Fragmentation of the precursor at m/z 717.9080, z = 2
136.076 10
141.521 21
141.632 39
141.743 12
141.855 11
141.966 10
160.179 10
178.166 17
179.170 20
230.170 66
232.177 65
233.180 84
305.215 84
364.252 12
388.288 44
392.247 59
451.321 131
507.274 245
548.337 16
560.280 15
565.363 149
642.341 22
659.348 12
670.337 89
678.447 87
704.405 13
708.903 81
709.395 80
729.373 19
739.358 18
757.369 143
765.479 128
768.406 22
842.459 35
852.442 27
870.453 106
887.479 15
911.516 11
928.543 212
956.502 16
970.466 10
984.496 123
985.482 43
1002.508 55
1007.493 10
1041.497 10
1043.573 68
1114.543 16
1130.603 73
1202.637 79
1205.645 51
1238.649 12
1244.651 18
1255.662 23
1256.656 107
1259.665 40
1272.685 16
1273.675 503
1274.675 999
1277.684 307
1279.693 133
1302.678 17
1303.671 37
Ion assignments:
451.32	y1 +K(+304.21)
565.36	y2 +N
678.45	y3 +L
765.48	y4 +S
928.54	y5 +Y
1043.57	y6 +D
392.25	b1 +(+304.21)-S
507.27	b2 +D
670.34	b3 +Y
757.37	b4 +S
870.45	b5 +L
984.50	b6 +N
548.34	y2-NH3
911.52	y5-NH3
739.36	b4-H2O
852.44	b5-H2O
364.25	a1
642.34	a3
729.37	a4
842.46	a5
956.50	a6
708.90	p-H2O++
709.40	p-NH3++
136.08	Imm-Y
305.22	tag ion
Best candidate: (+304.21)-SDYSLNK(+304.21), near certain, 99%
Modifications: a TMTpro tag on the N-terminus and a TMTpro tag on K7
Chemical formula: C51[13C]14H105N11[15N]4O20
Precursor error: +0.2 ppm
Intensity explained: 39%
Bond coverage: 6 of 6
From protein: Syndetin (Vps50, Q8CI71)
Protein's organism: Mus musculus
Observed mass: 1433.801 Da
Stretches of unproven order: none

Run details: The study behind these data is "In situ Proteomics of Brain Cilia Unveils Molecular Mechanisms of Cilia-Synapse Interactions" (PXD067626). The sample was obtained from Mus musculus. Recorded for this sample: extract: streptavidin-enriched biotinylated proteins; fraction: fraction 6. Proteolysis: trypsin. Peptides were fragmented with HCD.